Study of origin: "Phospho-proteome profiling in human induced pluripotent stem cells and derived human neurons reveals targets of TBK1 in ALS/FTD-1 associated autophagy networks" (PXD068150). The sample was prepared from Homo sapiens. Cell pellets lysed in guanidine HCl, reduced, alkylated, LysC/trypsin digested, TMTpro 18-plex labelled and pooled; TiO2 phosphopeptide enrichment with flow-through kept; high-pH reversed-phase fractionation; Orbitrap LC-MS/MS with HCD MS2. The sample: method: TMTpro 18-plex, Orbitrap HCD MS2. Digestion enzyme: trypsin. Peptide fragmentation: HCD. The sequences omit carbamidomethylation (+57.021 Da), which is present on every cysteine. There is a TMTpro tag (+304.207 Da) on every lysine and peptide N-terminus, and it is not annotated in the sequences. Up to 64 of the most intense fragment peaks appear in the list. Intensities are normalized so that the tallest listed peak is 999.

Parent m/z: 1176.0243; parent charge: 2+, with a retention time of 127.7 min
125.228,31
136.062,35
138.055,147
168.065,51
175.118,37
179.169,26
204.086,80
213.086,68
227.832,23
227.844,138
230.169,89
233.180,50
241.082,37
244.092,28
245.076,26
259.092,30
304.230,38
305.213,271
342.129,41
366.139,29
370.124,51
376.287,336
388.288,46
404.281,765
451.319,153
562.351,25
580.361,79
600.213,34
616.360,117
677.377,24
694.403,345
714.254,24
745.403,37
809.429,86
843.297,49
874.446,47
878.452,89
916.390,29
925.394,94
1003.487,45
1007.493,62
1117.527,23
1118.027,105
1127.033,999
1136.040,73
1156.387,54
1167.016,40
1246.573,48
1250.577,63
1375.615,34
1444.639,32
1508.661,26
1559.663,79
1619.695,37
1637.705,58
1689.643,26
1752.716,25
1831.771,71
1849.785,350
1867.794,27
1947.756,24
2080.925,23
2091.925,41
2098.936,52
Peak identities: 451.319 = y1 +K; 580.361 = y2 +E; 694.403 = y3 +N; 809.429 = y4 +D; 1947.756 = y13; 404.281 = b1 +V; 616.360 = b3 +PD; 745.403 = b4 +E; 874.446 = b5 +E; 1003.487 = b6 +E; 1117.527 = b7 +N; 1246.573 = b8 +E; 1375.615 = b9 +E; 562.351 = y2-H2O; 677.377 = y3-NH3; 878.452 = y5-H3PO4; 1007.493 = y6-H3PO4; 1250.577 = y8-H3PO4; 1508.661 = y10-H3PO4; 1637.705 = y11-H3PO4; 1752.716 = y12-H3PO4; 1849.785 = y13-H3PO4; 925.394 = y13-H3PO4^2; 1444.639 = b10-H3PO4; 1559.663 = b11-H3PO4; 376.287 = a1; 1127.033 = p-H3PO4^2; 1167.016 = p-H2O^2; 213.086 = internal-PD; 241.082 = internal-EE-H2O; 244.092 = internal-EN; 245.076 = internal-DE; 259.092 = internal-EE; 342.129 = internal-PDE; 600.213 = internal-PDEEE; 714.254 = internal-PDEEEN; 305.213 = tag ion
Shortlist: {"VPDEEENEES[Phospho]DNEK": 0.99}
Mods: phosphorylation on S10; Chemical formula: C81[13C]14H150N19[15N]4O43P; Error: -0.3 ppm; Matched intensity: 76%; Bond coverage: 12 of 13; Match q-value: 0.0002; Protein: DNA topoisomerase 2-alpha (TOP2A, P11388); Residues: 1097-1110; Measured neutral mass: 2350.034 Da; Stretches of unproven order: P2-D3